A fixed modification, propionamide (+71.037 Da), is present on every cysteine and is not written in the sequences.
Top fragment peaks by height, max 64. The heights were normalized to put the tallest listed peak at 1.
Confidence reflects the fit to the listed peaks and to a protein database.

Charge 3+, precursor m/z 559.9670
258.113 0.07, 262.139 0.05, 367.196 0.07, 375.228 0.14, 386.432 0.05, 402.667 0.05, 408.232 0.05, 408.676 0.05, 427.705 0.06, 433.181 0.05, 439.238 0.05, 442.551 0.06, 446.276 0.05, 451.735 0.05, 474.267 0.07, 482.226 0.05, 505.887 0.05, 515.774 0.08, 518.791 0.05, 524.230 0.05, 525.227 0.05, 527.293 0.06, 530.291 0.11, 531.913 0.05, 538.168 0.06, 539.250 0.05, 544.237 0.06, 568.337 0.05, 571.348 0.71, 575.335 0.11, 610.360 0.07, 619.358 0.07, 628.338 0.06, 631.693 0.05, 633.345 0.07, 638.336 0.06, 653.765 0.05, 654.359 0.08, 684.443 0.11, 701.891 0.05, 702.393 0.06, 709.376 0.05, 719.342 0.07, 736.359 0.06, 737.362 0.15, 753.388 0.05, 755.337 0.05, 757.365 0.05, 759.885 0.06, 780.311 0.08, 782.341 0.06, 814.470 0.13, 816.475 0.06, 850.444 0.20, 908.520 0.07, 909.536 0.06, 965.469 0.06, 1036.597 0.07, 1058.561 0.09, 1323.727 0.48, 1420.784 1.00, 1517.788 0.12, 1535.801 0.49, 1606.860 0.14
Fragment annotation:
258.113	b3
262.139	y2
375.228	y3
474.267	y13(3+)
518.791	y9(2+)
571.348	y5
575.335	y10(2+)
701.891	y13-18(2+)
702.393	y13-17(2+)
759.885	y14-17(2+)
908.520	y8
1036.597	y9
1323.727	y12
1420.784	y13
1517.788	y14-18
1535.801	y14
1606.860	y15
Putative peptide: AADPSSLQSHIPVLDK (99%)
Mods: none
Chemical formula: C73H120N20O25
Calculated monoisotopic mass: 1676.8733 Da
Precursor mass error: +3.5 ppm
Explained intensity: 54%
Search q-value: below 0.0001
Protein's organism: Homo sapiens
Precursor neutral mass: 1676.879 Da
Order taken from the database: S9-I11, P12-V13, D15-K16

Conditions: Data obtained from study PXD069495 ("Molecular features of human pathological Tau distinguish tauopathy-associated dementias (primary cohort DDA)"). This one is from Homo sapiens. Experimental condition: material: cerebral cortex; clinical group: Alzheimer disease; extract: sarkosyl-insoluble fraction. Peptides were produced with trypsin as the protease. MS instrument: timsTOF Pro.